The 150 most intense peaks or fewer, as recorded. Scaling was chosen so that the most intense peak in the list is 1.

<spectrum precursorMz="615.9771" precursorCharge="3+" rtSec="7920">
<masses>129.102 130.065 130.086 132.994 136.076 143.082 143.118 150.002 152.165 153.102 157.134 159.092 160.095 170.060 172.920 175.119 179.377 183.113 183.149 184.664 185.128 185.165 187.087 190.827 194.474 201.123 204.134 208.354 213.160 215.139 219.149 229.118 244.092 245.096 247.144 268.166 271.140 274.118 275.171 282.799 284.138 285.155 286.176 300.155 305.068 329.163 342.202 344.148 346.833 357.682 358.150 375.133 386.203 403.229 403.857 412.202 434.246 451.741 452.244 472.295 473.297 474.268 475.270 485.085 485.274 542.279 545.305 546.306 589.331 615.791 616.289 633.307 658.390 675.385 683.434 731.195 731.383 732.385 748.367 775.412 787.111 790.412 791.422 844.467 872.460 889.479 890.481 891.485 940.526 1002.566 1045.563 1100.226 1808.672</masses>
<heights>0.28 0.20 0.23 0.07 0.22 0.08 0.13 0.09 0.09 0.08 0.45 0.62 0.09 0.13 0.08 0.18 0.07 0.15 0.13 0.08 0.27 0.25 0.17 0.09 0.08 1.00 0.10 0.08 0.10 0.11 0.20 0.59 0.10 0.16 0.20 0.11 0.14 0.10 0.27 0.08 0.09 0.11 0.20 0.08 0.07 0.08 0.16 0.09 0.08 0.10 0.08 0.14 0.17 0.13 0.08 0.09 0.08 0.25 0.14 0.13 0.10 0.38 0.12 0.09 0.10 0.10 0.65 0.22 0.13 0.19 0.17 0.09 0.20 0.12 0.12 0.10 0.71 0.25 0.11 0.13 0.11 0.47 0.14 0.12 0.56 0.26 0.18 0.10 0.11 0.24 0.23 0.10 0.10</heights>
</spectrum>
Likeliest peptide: ALTMQDLDNIWAAQAGK
Estimated probability: 99%
Close rivals: none
Modifications: none
Molecular formula: C80H128N22O26S
Explained intensity: 35%
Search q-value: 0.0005
Protein: ubiquitinyl hydrolase 1 (usp9, A0A8C4EQJ1)
Position in protein: 426-442
Species: Dicentrarchus labrax
Neutral mass: 1844.909 Da
Stretches of unproven order: A1-L2, M4-N9, G16-K17
Assignments:
y1-H2O	129.102
y1-NH3	130.086
a2	157.134
immonium W	159.092
immonium W M+1	160.095
b2	185.128
y2	204.134
b3-H2O	268.166
internal AAQ	271.140
y3	275.171
b3	286.176
internal WAA	329.163
internal DLD	344.148
y7-NH3++	357.682
internal MQD	375.133
y4-NH3	386.203
y4	403.229
y5	474.268
y5 M+1	475.270
y6	545.305
y6 M+1	546.306
y7	731.383
y7 M+1	732.385
y8	844.467

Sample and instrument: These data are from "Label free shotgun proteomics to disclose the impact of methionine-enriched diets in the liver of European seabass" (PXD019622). The sample under study is from Dicentrarchus labrax. Conditions of this sample: material: liver; time: 85 days of feeding. Proteolytic enzyme: trypsin. Acquired on Q Exactive.